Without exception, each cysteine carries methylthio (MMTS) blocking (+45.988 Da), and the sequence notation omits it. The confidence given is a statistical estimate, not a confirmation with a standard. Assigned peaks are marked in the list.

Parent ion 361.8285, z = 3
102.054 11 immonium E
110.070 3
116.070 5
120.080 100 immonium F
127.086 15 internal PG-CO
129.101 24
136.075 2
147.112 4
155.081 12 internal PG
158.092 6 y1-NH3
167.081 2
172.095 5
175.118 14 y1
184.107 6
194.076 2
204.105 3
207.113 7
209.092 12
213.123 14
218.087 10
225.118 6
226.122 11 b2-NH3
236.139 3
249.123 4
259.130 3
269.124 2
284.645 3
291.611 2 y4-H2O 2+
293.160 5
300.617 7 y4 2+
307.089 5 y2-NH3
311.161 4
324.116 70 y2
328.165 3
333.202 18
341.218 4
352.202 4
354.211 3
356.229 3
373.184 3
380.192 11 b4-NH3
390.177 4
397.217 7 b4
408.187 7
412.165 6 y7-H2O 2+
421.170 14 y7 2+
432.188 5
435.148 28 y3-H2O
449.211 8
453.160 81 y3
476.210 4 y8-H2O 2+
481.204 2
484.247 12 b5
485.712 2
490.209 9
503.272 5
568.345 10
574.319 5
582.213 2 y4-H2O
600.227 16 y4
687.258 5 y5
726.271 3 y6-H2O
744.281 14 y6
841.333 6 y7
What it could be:
- NKPGSFECR | firm
Formula: C44H70N14O14S2 | Backbone bonds with an ion: 7 of 8 | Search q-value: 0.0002 | Taxon: Heligmosomoides polygyrus | Measured neutral mass: 1082.464 Da | Residues the ladder does not order: N1-K2

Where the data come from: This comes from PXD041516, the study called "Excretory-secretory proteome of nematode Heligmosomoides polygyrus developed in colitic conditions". Sample: Heligmosomoides polygyrus bakeri. The sample: material: excretory-secretory products; time: L4 stage (6 days post infection). Proteolysis: trypsin. Acquisition was done on LTQ Orbitrap Elite.